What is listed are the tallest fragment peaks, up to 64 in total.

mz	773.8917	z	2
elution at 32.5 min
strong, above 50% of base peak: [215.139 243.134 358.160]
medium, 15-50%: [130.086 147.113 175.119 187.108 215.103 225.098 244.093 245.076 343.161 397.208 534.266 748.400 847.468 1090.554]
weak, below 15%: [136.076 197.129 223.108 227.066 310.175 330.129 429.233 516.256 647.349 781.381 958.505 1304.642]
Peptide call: LEDVDQVTLHSYK
Confidence in the match: secure, 99%
Also possible: none in contention
Modified residues: none
Chemical formula: C68H107N17O24
Theoretical neutral mass: 1545.7675 Da
Error: +0.9 ppm
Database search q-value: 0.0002
Organism: Equus caballus
Stretches of unproven order: L1-E2, D5-Q6
Peak assignments:
y1-NH3: 130.09
imm. Y: 136.08
y1: 147.11
internal DV-CO: 187.11
internal DV: 215.10
a2: 215.14
internal HS: 225.10
internal ED-H2O: 227.07
b2: 243.13
internal DQ: 244.09
internal ED: 245.08
y2: 310.18
internal DVD: 330.13
internal VDQ: 343.16
b3: 358.16
y3: 397.21
y4-H2O: 516.26
y4: 534.27
y5: 647.35
y6: 748.40
y7: 847.47
y8-NH3: 958.51
y9: 1090.55
y11: 1304.64

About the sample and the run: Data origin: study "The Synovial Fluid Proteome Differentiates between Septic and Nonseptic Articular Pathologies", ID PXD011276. The sample was prepared from Equus caballus. Recorded for this sample: material: synovial fluid; health: healthy; collection: post mortem, abattoir; extract: ProteoMiner low-abundance protein enrichment, on-bead tryptic digest. The digesting enzyme was trypsin. The mass spectrometer was Q Exactive.